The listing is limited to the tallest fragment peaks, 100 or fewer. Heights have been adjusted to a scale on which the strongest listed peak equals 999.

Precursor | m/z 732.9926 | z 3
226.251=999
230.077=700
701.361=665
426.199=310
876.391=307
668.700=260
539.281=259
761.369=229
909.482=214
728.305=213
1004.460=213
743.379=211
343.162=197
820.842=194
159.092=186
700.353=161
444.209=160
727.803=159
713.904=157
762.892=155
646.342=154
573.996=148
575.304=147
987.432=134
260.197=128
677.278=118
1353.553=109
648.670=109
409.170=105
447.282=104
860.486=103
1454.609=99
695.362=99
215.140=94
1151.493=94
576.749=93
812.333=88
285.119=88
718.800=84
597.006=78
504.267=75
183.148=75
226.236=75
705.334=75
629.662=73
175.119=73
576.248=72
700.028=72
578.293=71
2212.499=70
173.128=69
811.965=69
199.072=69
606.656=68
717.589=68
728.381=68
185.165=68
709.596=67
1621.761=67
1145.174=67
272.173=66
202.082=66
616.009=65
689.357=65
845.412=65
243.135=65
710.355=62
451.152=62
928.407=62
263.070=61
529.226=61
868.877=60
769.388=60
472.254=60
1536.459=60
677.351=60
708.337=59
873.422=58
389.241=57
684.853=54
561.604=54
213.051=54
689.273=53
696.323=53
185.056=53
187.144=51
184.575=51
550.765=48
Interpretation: DNLTLWTSDM[Oxidation]QDDAADEIK
P(correct): 99%
PTMs: oxidation on M10; Calculated monoisotopic mass: 2195.9529 Da; Intensity explained: 47%; Bonds covered: 15 of 18; Order not fixed by the main ion series: D1-N2, S8-D9, I18-K19
Peaks accounted for:
  260.197 y2
  389.241 y3
  504.267 y4
  575.304 y5
  646.342 y6
  761.369 y7
  876.391 y8
  1004.460 y9
  1151.493 y10
  576.248 y10++
  1353.553 y12
  677.278 y12++
  1454.609 y13
  727.803 y13++
  820.842 y14++
  230.077 b2
  343.162 b3
  444.209 b4
  743.379 b6
  987.432 y9-NH3
  718.800 y13-H2O++
  812.333 y14-NH3++
  868.877 y15-NH3++
  213.051 b2-NH3
  426.199 b4-H2O
  539.281 b5-H2O
  202.082 a2
  187.144 internal-LT-CO
  215.140 internal-LT
  243.135 internal-EI
  263.070 internal-DM[Oxidation]
  451.152 internal-TSDM[Oxidation]
  159.092 Imm-W
  576.749 y10++ M+1
  728.305 y13++ M+1

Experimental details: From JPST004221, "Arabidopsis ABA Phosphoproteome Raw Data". The material is from Arabidopsis thaliana. The sample: strain: Col-0; genotype: wild type; material: shoot; treatment: abscisic acid (ABA); dose: 50 µM; time: 90 min; extract: phosphopeptide enrichment (HAMMOC). Protease used: trypsin. Instrument: Q Exactive; fragmentation: HCD.